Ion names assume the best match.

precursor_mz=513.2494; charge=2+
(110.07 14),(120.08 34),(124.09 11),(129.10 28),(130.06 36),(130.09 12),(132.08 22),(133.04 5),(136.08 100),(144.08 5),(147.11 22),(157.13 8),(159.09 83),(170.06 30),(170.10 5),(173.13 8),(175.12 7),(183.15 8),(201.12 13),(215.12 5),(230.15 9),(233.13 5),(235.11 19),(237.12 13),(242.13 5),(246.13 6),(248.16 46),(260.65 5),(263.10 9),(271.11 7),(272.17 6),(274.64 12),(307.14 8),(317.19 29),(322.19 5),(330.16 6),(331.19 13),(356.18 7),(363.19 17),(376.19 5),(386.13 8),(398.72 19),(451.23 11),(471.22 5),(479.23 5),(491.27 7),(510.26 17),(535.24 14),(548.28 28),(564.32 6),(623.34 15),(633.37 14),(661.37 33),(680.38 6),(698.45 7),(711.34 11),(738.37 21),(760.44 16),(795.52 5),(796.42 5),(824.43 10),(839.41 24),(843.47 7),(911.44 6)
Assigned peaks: 147.11 [y1 +K], 248.16 [y2 +T], 363.19 [y3 +D], 510.26 [y4 +F], 623.34 [y5 +L], 738.37 [y6 +D], 839.41 [y7 +T], 129.10 [y1-H2O], 130.09 [y1-NH3], 230.15 [y2-H2O], 330.16 [internal TDL], 376.19 [internal DLF], 120.08 [imm F], 159.09 [imm W]
Candidates, best first:
1) WTDLFDTK: high, 99%
Modified residues: none
Precursor error: -2.3 ppm
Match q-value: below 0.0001
Source protein: Tripeptidyl-peptidase 2 (Tpp2, Q64514)
Residues: 1186-1193
Order taken from the database: none

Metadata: The specimen is from Mus musculus. The study asks how changes in global protein synthesis rates alter protein degradation and dilution rates in mammalian cells. It combines live-cell imaging and modelling with label-free proteomics of mouse fibroblasts (NIH/3T3) and mouse embryonic stem cells (CGR8) treated with cycloheximide or DMSO vehicle. The enzyme used for digestion was trypsin. Precursors were fragmented using HCD; instrument: Orbitrap Exploris 480.